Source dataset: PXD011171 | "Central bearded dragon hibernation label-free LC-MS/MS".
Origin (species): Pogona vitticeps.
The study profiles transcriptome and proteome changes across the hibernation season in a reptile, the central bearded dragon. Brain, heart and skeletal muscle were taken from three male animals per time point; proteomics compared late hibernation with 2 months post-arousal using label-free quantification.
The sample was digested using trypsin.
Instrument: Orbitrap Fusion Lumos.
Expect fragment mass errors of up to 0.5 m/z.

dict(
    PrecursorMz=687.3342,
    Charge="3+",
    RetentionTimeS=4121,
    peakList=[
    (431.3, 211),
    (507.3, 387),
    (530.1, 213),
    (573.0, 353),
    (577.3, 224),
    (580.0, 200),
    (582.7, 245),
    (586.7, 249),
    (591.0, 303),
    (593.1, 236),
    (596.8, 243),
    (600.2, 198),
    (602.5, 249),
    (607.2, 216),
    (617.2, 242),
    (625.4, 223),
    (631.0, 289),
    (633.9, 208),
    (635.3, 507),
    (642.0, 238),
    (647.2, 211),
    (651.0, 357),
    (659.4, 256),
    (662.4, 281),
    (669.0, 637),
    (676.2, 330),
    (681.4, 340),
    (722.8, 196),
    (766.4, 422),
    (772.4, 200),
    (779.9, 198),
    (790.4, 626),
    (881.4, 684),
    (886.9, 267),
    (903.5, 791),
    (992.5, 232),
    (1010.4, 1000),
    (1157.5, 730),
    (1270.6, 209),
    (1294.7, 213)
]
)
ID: IKADYAQLFEDMQNAFR - 0.99
Mods: none
Formula: C92H138N24O28S
Calculated monoisotopic mass: 2058.9833 Da
Backbone bonds with an ion: 8 of 16
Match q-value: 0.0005
Protein: V-type proton ATPase catalytic subunit A (ATP6V1A, A0A6J0TC96)
Position in protein: 597-613
Species: Pogona vitticeps
Fragment assignments:
- y8, 1010.4
- b8, 903.5
- y9, 1157.5
- y7, 881.4
- b7, 790.4
- y5, 635.3
- y6, 766.4
- y4, 507.3
- precursor-H2O³⁺, 681.4
- b6, 662.4
- y8-H2O, 992.5
- b11, 1294.7
- y10, 1270.6
- b7-H2O, 772.4